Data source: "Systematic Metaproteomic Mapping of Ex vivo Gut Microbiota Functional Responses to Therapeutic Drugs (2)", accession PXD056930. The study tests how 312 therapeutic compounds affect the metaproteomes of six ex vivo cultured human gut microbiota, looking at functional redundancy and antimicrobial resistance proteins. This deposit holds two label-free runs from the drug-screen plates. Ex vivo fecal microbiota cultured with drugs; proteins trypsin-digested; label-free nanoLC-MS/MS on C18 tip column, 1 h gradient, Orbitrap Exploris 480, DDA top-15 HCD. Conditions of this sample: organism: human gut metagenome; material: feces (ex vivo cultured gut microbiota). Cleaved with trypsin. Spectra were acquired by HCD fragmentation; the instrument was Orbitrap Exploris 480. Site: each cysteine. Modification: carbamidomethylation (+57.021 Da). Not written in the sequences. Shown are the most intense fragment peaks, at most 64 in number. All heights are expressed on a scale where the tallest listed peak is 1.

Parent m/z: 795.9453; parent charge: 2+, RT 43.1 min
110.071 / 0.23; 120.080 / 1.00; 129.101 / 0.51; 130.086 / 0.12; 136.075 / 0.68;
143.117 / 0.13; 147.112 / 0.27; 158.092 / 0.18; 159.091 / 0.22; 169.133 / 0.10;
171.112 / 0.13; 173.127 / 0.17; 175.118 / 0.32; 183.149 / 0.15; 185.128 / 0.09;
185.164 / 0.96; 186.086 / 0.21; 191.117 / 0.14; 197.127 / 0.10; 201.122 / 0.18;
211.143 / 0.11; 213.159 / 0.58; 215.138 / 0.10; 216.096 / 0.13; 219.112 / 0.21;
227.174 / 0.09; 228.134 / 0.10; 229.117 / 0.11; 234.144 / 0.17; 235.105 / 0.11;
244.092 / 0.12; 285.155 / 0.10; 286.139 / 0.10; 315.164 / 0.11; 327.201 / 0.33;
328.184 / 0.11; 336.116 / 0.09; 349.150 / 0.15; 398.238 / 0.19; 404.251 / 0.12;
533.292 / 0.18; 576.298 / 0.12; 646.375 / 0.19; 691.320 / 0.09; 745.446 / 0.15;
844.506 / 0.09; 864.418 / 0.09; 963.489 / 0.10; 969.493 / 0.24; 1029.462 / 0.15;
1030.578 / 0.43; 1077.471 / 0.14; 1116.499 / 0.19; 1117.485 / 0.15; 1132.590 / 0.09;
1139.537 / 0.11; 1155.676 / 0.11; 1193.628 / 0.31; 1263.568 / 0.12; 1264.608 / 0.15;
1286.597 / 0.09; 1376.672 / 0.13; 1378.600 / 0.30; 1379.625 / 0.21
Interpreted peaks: 185.164 is a2, 136.075 is immonium Y, 213.159 is b2, 129.101 is y1-H2O, 1030.578 is y10, 327.201 is b3, 1193.628 is y11, 147.112 is y1, 398.238 is b4, 646.375 is y6, 533.292 is y5, 234.144 is y2, 745.446 is y7, 349.150 is int. NAY, 130.086 is y1-NH3, 404.251 is y4, 328.184 is int. EVV, 286.139 is int. GEV, 285.155 is int. VNA, 844.506 is y8
Rank 1: LVNAYGEVVIEAVSK (confidence 0.90)
Monoisotopic mass: 1589.8665 Da
Precursor mass error: +6.0 ppm
Explained intensity: 44%
Cleavages seen: 11 of 14
Observed mass: 1589.876 Da